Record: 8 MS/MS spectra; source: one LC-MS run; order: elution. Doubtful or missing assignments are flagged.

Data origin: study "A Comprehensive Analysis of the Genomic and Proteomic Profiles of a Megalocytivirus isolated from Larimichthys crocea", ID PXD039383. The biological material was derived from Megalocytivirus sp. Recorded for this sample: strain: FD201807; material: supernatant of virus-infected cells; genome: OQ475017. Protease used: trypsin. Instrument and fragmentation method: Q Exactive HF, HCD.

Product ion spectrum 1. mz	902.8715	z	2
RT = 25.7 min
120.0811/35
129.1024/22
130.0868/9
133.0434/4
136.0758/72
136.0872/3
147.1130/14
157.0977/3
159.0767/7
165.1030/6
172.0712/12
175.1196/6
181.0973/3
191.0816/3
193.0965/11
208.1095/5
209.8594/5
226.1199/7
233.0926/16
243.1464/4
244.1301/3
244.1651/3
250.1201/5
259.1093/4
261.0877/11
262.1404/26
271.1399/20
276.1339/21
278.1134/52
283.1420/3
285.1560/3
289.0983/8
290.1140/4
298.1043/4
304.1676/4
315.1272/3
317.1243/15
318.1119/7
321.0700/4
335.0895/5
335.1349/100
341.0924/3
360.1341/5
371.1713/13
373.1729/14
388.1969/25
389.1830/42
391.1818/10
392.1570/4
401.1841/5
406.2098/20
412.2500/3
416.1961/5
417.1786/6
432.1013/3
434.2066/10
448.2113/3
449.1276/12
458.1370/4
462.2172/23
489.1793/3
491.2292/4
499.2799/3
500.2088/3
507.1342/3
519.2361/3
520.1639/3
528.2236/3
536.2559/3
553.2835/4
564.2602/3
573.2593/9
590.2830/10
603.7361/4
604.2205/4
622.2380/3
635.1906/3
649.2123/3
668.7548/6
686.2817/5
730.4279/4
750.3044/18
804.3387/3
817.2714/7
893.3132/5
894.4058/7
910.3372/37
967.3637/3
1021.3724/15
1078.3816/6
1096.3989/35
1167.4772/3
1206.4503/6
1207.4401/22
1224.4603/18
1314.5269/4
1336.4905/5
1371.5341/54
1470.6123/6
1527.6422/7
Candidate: YNGVFQE[Carbamidomethyl]C[Carbamidomethyl]C[Carbamidomethyl]QAEDK
Reliability: 90%
Calculated monoisotopic mass: 1803.7192 Da; Protein match: Albumin (ALB, P02769)
Peak assignments: F immonium at 120.0811, y1-H2O at 129.1024, y1-NH3 at 130.0868, C(cam) immonium at 133.0434, Y immonium at 136.0758, y1 at 147.1130, internal GV at 157.0977, internal NG at 172.0712, y2-H2O at 244.1301, a2 at 250.1201, b2-NH3 at 261.0877, y2 at 262.1404, internal NGV at 271.1399, internal FQ at 276.1339, b2 at 278.1134, internal C[Carbamidomethyl]Q at 289.0983, internal GVF at 304.1676, b3-H2O at 317.1243, b3-NH3 at 318.1119, internal C[Carbamidomethyl]C[Carbamidomethyl] at 321.0700, b3 at 335.1349, internal C[Carbamidomethyl]QA at 360.1341, y3-H2O at 373.1729, y3 at 391.1818, a4 at 406.2098, b4-H2O at 416.1961, b4-NH3 at 417.1786, b4 at 434.2066, internal C[Carbamidomethyl]C[Carbamidomethyl]Q at 449.1276, y4 at 462.2172, internal C[Carbamidomethyl]QAE at 489.1793, internal E[Carbamidomethyl]C[Carbamidomethyl]C[Carbamidomethyl] at 507.1342, internal C[Carbamidomethyl]C[Carbamidomethyl]QA at 520.1639, y5-NH3 at 573.2593, y5 at 590.2830, y9-H2O++ at 603.7361, y9-NH3++ at 604.2205, internal QE[Carbamidomethyl]C[Carbamidomethyl]C[Carbamidomethyl] at 635.1906, y10++ at 686.2817, y6 at 750.3044, y7-NH3 at 893.3132, y7 at 910.3372, y8-H2O at 1078.3816, y8 at 1096.3989, y9-H2O at 1206.4503, y9-NH3 at 1207.4401, y9 at 1224.4603, y10 at 1371.5341, y11 at 1470.6123, y12 at 1527.6422

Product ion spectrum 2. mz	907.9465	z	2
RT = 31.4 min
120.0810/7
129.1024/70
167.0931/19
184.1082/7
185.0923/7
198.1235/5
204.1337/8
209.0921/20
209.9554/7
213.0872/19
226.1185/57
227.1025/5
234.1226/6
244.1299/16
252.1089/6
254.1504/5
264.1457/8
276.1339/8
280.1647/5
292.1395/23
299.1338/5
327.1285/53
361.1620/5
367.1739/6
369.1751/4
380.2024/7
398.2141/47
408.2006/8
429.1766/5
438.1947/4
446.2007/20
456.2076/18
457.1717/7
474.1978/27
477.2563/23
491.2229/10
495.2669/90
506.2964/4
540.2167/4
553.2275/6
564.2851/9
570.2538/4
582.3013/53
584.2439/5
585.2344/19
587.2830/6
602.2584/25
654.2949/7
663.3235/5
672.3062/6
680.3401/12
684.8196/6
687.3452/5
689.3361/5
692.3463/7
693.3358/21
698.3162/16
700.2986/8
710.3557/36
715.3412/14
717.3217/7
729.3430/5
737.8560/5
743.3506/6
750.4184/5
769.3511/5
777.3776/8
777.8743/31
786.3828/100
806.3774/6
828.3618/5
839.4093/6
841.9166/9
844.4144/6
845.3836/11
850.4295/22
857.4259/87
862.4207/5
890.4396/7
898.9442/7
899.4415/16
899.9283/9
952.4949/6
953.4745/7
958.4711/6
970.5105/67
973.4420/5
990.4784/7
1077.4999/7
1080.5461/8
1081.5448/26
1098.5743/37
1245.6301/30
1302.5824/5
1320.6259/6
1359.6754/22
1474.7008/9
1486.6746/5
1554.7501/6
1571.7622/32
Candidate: DKPDNFQLFQSPH[Carbamidomethyl]GK
Reliability: 75%
Other candidates: something else (confidence 25%)
Peak assignments: F immonium at 120.0810, y1-H2O at 129.1024, internal SP at 185.0923, y2 at 204.1337, internal PD at 213.0872, b2-H2O at 226.1185, b2-NH3 at 227.1025, b2 at 244.1299, internal H[Carbamidomethyl]G at 252.1089, internal PH[Carbamidomethyl]-CO at 264.1457, internal FQ at 276.1339, internal PH[Carbamidomethyl] at 292.1395, internal PDN at 327.1285, y3-H2O at 380.2024, y3 at 398.2141, b4-H2O at 438.1947, b4 at 456.2076, internal PDNF at 474.1978, y4-H2O at 477.2563, y4 at 495.2669, b5-NH3 at 553.2275, y5-H2O at 564.2851, b5 at 570.2538, y5 at 582.3013, internal PDNFQ at 602.2584, y11++ at 680.3401, y6-H2O at 692.3463, y6-NH3 at 693.3358, b6-NH3 at 700.2986, y6 at 710.3557, internal PDNFQL at 715.3412, b6 at 717.3217, y12-NH3++ at 729.3430, y12++ at 737.8560, y13-H2O++ at 777.3776, y13-NH3++ at 777.8743, y13++ at 786.3828, b13++ at 806.3774, b7-NH3 at 828.3618, y7-H2O at 839.4093, y14-NH3++ at 841.9166, b7 at 845.3836, y14++ at 850.4295, y7 at 857.4259, precursor-H2O++ at 898.9442, precursor-NH3++ at 899.4415, y8-H2O at 952.4949, y8-NH3 at 953.4745, b8 at 958.4711, y8 at 970.5105, y9-H2O at 1080.5461, y9-NH3 at 1081.5448, y9 at 1098.5743, y10 at 1245.6301, b11 at 1320.6259, y11 at 1359.6754, y12 at 1474.7008, y13-NH3 at 1554.7501, y13 at 1571.7622

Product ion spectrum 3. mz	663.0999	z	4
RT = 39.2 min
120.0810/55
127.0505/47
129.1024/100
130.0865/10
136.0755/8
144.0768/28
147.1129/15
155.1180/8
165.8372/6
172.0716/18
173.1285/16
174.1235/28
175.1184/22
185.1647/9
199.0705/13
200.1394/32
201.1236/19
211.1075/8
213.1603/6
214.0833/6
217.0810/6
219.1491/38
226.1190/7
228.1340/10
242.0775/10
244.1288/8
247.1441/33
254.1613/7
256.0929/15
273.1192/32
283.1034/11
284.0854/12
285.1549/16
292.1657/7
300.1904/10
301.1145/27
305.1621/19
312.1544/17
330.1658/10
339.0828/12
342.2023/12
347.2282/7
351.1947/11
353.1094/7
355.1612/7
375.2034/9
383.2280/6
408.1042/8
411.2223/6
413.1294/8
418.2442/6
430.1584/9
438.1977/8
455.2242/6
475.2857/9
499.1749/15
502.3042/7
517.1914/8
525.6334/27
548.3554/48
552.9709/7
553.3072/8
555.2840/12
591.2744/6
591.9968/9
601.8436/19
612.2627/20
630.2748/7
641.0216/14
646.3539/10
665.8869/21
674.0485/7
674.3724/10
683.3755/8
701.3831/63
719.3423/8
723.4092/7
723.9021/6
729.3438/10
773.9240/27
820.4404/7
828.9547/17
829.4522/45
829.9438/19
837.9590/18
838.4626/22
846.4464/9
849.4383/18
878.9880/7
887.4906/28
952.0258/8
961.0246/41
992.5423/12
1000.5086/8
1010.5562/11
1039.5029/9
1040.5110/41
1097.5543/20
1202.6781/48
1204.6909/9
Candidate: NE[Carbamidomethyl]ESLVFVQTDKPIYKPEQTVK
Reliability: 55%
Other candidates: [Carbamidomethyl]-NEESLVFVQTDKPIYKPEQTVK (confidence 30%); something else (confidence 15%)
These differ only in where the modification sits.
Protein match: Alpha-2-macroglobulin (A2M, Q7SIH1)
Peak assignments (first sequence): F immonium at 120.0810, y1-H2O at 129.1024, y1-NH3 at 130.0865, Y immonium at 136.0755, y1 at 147.1129, internal SL-CO at 173.1285, internal LV-CO at 185.1647, internal ES-H2O at 199.0705, internal VQ-CO at 200.1394, internal SL at 201.1236, internal LV at 213.1603, internal ES at 217.0810, internal VF-CO at 219.1491, internal VQ at 228.1340, internal DK at 244.1288, internal VF at 247.1441, a2 at 273.1192, b2-H2O at 283.1034, b2-NH3 at 284.0854, internal YK at 292.1657, internal SLV at 300.1904, b2 at 301.1145, internal ESL-H2O at 312.1544, internal ESL at 330.1658, y3 at 347.2282, y6++ at 351.1947, internal PEQ at 355.1612, internal FVQ at 375.2034, b3-NH3 at 413.1294, b3 at 430.1584, y4 at 475.2857, b4-H2O at 499.1749, internal KPIY at 502.3042, b4 at 517.1914, y9++ at 553.3072, y15+++ at 591.9968, y10++ at 601.8436, b5-H2O at 612.2627, b5 at 630.2748, y16+++ at 641.0216, y11++ at 665.8869, y17+++ at 674.0485, y6-H2O at 683.3755, y6 at 701.3831, y12++ at 723.4092, b6 at 729.3438, y13++ at 773.9240, y14-H2O++ at 828.9547, y14-NH3++ at 829.4522, y14++ at 837.9590, y14++ isotope at 838.4626, y15-NH3++ at 878.9880, y15++ at 887.4906, y16-H2O++ at 952.0258, y16++ at 961.0246, y8 at 992.5423, y17++ at 1010.5562, y10 at 1202.6781

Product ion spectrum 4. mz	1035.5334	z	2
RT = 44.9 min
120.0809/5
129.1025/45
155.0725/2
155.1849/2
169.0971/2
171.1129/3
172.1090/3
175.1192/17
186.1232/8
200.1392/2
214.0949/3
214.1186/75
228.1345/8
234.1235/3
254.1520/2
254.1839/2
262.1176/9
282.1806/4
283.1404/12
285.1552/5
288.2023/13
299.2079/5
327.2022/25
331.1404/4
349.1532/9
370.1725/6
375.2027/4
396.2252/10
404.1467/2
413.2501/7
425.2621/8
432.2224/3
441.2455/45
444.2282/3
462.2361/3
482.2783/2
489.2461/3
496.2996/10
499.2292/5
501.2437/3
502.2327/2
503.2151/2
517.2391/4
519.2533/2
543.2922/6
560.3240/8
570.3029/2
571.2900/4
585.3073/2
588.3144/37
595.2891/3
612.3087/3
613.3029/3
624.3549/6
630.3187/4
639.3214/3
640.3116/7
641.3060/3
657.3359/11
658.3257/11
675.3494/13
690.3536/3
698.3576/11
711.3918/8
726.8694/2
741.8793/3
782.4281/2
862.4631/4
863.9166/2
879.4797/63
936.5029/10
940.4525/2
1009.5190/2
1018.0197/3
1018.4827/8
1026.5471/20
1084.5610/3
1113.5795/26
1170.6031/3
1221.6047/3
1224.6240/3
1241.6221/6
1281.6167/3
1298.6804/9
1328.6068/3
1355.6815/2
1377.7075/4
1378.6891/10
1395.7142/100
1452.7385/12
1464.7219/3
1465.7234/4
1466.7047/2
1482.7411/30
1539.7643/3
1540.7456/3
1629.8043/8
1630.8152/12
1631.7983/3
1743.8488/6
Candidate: [Carbamidomethyl]-VGLNFSPGQSFPASQAHLR
Reliability: 75%
Other candidates: something else (confidence 25%)
Peak assignments: F immonium at 120.0809, a1 at 129.1025, internal PA at 169.0971, internal GL at 171.1129, y1 at 175.1192, a2 at 186.1232, internal LN-CO at 200.1392, b2 at 214.1186, internal LN at 228.1345, internal NF-CO at 234.1235, internal NF at 262.1176, internal PGQ at 283.1404, internal GLN at 285.1552, y2 at 288.2023, a3 at 299.2079, b3 at 327.2022, internal NFS-H2O at 331.1404, internal NFS at 349.1532, internal SPGQ at 370.1725, internal LNF at 375.2027, a4 at 413.2501, y3 at 425.2621, internal GLNF at 432.2224, b4 at 441.2455, internal LNFS at 462.2361, y4 at 496.2996, internal PGQSF at 517.2391, b5-H2O at 570.3029, b5-NH3 at 571.2900, b5 at 588.3144, y5 at 624.3549, b6-H2O at 657.3359, b6-NH3 at 658.3257, b6 at 675.3494, y13++ at 698.3576, y6 at 711.3918, y14++ at 741.8793, y7 at 782.4281, y8-NH3 at 862.4631, y16-NH3++ at 863.9166, y8 at 879.4797, b9-NH3 at 940.4525, y9-NH3 at 1009.5190, y9 at 1026.5471, y10 at 1113.5795, y11-NH3 at 1224.6240, y13-H2O at 1377.7075, y13-NH3 at 1378.6891, y13 at 1395.7142, y14-H2O at 1464.7219, y14-NH3 at 1465.7234, y14 at 1482.7411, y15 at 1629.8043, y15 isotope at 1630.8152, y16 at 1743.8488

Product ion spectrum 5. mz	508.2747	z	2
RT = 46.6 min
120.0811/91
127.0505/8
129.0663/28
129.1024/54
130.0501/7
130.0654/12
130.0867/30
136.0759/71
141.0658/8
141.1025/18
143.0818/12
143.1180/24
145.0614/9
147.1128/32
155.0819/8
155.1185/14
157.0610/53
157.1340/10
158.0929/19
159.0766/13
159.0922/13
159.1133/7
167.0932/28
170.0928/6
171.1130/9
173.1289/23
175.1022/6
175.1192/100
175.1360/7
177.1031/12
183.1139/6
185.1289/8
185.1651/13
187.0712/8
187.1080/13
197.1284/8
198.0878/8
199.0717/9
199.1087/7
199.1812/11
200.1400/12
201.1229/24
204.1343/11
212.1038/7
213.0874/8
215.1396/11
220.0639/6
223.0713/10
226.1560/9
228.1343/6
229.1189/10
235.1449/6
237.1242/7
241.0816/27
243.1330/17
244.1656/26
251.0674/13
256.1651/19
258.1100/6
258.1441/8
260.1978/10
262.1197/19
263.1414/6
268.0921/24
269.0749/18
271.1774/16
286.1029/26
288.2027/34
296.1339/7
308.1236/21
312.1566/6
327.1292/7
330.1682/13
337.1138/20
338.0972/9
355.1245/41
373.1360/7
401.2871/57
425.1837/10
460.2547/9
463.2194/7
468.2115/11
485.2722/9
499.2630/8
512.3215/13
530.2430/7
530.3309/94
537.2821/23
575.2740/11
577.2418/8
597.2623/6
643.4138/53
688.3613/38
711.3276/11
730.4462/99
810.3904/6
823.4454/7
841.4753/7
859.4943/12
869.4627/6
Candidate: [Formyl]-QESLELIR
Reliability: 90%
Calculated monoisotopic mass: 1014.5346 Da; Protein match: Complement C3 (C3, Q2UVX4)
Peak assignments: a1 at 129.0663, b1 at 157.0610, y1-NH3 at 158.0929, internal SL-CO at 173.1289, y1 at 175.1192, internal SL-H2O at 183.1139, internal SL at 201.1229, internal LE-CO at 215.1396, internal LE at 243.1330, a2 at 258.1100, b2-H2O at 268.0921, b2-NH3 at 269.0749, y2-NH3 at 271.1774, b2 at 286.1029, y2 at 288.2027, internal ESL-H2O at 312.1566, internal ESL at 330.1682, b3-H2O at 355.1245, b3 at 373.1360, y3 at 401.2871, b4-H2O at 468.2115, y4-H2O at 512.3215, y4 at 530.3309, y5 at 643.4138, y6 at 730.4462, y7-H2O at 841.4753, y7 at 859.4943

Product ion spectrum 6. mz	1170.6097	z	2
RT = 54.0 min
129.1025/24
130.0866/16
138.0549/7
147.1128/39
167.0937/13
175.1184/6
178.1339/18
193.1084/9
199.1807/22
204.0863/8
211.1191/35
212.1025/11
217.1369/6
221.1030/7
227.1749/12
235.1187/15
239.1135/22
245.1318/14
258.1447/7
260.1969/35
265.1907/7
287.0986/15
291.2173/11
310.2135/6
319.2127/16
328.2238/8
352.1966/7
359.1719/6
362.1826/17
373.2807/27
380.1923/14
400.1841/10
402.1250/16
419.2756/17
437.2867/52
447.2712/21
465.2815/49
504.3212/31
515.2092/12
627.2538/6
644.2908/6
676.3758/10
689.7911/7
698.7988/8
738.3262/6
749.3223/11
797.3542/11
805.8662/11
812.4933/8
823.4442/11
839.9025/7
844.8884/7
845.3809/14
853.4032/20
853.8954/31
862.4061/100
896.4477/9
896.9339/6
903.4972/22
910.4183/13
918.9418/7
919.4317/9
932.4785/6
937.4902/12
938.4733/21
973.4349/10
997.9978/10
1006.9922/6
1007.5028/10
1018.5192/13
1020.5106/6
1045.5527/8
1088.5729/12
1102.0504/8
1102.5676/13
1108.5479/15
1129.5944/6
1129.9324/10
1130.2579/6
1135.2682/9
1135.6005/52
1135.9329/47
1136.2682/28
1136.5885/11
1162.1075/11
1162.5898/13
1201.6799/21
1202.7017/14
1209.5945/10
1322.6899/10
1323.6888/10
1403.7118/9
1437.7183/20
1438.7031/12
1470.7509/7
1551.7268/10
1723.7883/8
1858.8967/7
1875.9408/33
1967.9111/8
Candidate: IITHPNFNGNTLDND[Carbamidomethyl]IMLIK
Reliability: 90%
Calculated monoisotopic mass: 2339.1944 Da; Protein match: Trypsin (P00761)
Peak assignments: y1-H2O at 129.1025, y1-NH3 at 130.0866, y1 at 147.1128, a2 at 199.1807, internal TH-CO at 211.1191, internal PN at 212.1025, internal IM-CO at 217.1369, internal TH-H2O at 221.1030, b2 at 227.1749, internal HP at 235.1187, internal TH at 239.1135, internal IM at 245.1318, y2 at 260.1969, internal ND[Carbamidomethyl] at 287.0986, b3-H2O at 310.2135, b3 at 328.2238, internal ITH at 352.1966, internal PNF at 359.1719, y3 at 373.2807, internal ND[Carbamidomethyl]I at 400.1841, internal DND[Carbamidomethyl] at 402.1250, a4 at 437.2867, b4-H2O at 447.2712, b4 at 465.2815, y4 at 504.3212, internal LDND[Carbamidomethyl] at 515.2092, b6 at 676.3758, b7 at 823.4442, b15-H2O++ at 853.4032, b15-NH3++ at 853.8954, b15++ at 862.4061, y7 at 903.4972, b16-NH3++ at 910.4183, b16++ at 918.9418, b8 at 937.4902, y16++ at 938.4733, y17-H2O++ at 997.9978, y17++ at 1006.9922, y17++ isotope at 1007.5028, y8 at 1018.5192, b10 at 1108.5479, precursor-NH3++ at 1162.1075, b11 at 1209.5945, b12 at 1322.6899, b12 isotope at 1323.6888, y12 at 1403.7118, b13 at 1437.7183, b14 at 1551.7268, b15 at 1723.7883, y16-NH3 at 1858.8967, y16 at 1875.9408, b17 at 1967.9111

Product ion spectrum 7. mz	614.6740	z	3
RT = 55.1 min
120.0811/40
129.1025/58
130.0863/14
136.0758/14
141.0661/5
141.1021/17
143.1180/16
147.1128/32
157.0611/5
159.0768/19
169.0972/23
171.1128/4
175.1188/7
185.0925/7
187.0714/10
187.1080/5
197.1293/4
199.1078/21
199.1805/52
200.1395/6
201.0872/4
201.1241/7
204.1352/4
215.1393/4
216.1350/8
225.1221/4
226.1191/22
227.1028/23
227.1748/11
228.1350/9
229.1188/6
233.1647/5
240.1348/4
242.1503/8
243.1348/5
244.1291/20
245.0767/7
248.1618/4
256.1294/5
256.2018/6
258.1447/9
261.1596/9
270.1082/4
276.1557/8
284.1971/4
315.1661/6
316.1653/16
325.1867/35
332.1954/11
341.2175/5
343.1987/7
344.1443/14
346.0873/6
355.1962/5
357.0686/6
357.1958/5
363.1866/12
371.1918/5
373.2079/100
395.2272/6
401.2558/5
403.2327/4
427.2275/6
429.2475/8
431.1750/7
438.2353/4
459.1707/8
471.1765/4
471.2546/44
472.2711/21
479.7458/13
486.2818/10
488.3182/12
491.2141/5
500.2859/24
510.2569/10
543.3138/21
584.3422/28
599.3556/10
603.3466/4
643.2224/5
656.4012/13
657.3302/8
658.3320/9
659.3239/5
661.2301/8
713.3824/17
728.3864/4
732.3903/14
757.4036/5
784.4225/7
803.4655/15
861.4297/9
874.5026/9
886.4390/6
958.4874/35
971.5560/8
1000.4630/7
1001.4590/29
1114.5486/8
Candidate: [Carbamidomethyl]-VSVQLEASPAFLAVPEK
Reliability: 75%
Other candidates: something else (confidence 25%)
Peak assignments: F immonium at 120.0811, a1 at 129.1025, y1-NH3 at 130.0863, internal AS-H2O at 141.0661, internal PA-CO at 141.1021, internal AV-CO at 143.1180, y1 at 147.1128, internal AS at 159.0768, internal PA at 169.0972, internal AV at 171.1128, internal SP at 185.0925, y3++ at 187.1080, internal VP at 197.1293, internal PE-CO at 199.1078, internal VQ-CO at 200.1395, internal EA at 201.0872, internal LE-CO at 215.1393, a2 at 216.1350, internal LE-H2O at 225.1221, b2-H2O at 226.1191, internal PE at 227.1028, internal VQ at 228.1350, internal FL-CO at 233.1647, internal QL at 242.1503, internal LE at 243.1348, b2 at 244.1291, internal ASP at 256.1294, y2-H2O at 258.1447, internal FL at 261.1596, y2 at 276.1557, internal LAV at 284.1971, internal SVQ at 315.1661, internal PAF at 316.1653, b3-H2O at 325.1867, internal AFL at 332.1954, internal VQL at 341.2175, b3 at 343.1987, y3-H2O at 355.1962, internal QLE at 371.1918, y3 at 373.2079, internal AFLA at 403.2327, internal PAFL at 429.2475, b4 at 471.2546, y9++ at 486.2818, internal PAFLA at 500.2859, y5 at 543.3138, b5 at 584.3422, internal PAFLAV at 599.3556, y6 at 656.4012, b6 at 713.3824, b7 at 784.4225, y7 at 803.4655, y8 at 874.5026, y9 at 971.5560

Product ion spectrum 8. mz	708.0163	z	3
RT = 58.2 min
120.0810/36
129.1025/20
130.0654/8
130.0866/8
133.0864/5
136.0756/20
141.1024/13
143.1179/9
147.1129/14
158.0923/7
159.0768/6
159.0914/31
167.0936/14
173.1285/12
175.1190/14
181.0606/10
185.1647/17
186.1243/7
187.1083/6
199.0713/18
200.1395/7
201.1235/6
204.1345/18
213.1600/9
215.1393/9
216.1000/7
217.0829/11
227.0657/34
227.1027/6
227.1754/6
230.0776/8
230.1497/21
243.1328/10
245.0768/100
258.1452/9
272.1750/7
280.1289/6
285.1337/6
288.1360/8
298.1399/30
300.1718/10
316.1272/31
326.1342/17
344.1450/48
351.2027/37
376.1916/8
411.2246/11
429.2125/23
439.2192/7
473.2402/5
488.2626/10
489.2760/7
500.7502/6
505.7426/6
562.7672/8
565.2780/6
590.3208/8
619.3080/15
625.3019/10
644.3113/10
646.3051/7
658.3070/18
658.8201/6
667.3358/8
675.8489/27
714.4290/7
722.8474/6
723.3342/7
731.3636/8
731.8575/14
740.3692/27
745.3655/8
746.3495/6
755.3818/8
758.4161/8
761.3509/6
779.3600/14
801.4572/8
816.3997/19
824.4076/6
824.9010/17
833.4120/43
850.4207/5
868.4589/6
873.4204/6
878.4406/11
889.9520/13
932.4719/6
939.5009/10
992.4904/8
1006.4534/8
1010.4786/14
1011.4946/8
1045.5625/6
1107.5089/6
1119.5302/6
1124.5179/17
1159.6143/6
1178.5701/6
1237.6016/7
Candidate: EDVIWELLNH[Carbamidomethyl]AQEHFGK
Reliability: 75%
Other candidates: something else (confidence 25%)
Peak assignments: F immonium at 120.0810, y1-H2O at 129.1025, y1-NH3 at 130.0866, y1 at 147.1129, W immonium at 159.0914, internal VI-CO at 185.1647, y2-H2O at 186.1243, y2-NH3 at 187.1083, y2 at 204.1345, internal VI at 213.1600, internal EL-CO at 215.1393, a2 at 217.0829, b2-H2O at 227.0657, internal LL at 227.1754, internal EL at 243.1328, b2 at 245.0768, internal IW-CO at 272.1750, internal HF at 285.1337, internal WE-CO at 288.1360, internal IW at 300.1718, internal WE at 316.1272, b3-H2O at 326.1342, b3 at 344.1450, y3 at 351.2027, internal IWE at 429.2125, b4-H2O at 439.2192, y4 at 488.2626, y8++ at 505.7426, y9++ at 562.7672, y10++ at 619.3080, b5-H2O at 625.3019, y11-NH3++ at 667.3358, y11++ at 675.8489, y12-H2O++ at 731.3636, y12-NH3++ at 731.8575, y12++ at 740.3692, y6 at 745.3655, y7 at 816.3997, y13-H2O++ at 824.4076, y13-NH3++ at 824.9010, y13++ at 833.4120, y14++ at 889.9520, y8 at 1010.4786, y9 at 1124.5179, y10 at 1237.6016